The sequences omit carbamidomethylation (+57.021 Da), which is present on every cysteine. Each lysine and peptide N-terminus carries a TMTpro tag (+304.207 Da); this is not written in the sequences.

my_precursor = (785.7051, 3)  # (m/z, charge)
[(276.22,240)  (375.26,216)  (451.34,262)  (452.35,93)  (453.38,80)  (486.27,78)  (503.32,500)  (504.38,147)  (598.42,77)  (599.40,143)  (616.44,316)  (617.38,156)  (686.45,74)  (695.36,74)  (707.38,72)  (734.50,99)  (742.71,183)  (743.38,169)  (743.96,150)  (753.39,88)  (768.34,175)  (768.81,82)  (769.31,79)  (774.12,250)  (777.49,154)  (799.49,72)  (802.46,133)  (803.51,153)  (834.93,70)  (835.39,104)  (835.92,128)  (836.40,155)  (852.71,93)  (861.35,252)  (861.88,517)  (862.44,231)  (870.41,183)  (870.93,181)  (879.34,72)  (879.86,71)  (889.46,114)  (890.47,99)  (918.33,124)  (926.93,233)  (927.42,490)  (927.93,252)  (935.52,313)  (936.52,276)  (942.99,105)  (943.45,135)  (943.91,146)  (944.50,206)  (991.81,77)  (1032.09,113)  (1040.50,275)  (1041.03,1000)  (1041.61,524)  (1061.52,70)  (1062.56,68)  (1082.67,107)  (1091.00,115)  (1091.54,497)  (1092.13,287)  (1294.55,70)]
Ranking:
#1 ELCEVDEDGDSWLQVTR (prob. 99%)
Mods: only the fixed ones
Elemental formula: C93[13C]7H156N24[15N]2O37S
Precursor error: -3.7 ppm
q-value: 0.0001
Protein match: Nucleoporin NUP188 (NUP188, Q5SRE5)
Position in protein: 1292-1308
Organism: Homo sapiens
Measured neutral mass: 2354.093 Da
Residues whose order the peaks leave open: E1-C3, D6-D8, G9-D10
Assignments: y2 276.22 | y3 375.26 | y4 503.32 | y5 616.44 | y6 802.46 | y7 889.46 | y9 1061.52 | b3 707.38 | b4 836.40 | b5 935.52 | b8 1294.55 | b11 2+ 777.49 | b12 2+ 870.41 | b13 2+ 926.93 | b15 2+ 1040.50 | b16 2+ 1091.00 | y4-NH3 486.27 | y5-H2O 598.42 | y5-NH3 599.40 | b11-H2O 2+ 768.34 | y4 isotope 504.38 | y5 isotope 617.38

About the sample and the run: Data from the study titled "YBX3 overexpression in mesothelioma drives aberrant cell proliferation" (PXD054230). The specimen is from Homo sapiens. Sample details: material: cultured cells; mixed conditions: mesothelioma patient-derived cell lines 7T, 8T, 13T and healthy primary control cells. Protein cleavage by trypsin. MS2 spectra: CID, acquired on Orbitrap Fusion Lumos. Low-resolution MS/MS; allow 0.5 m/z on fragment masses.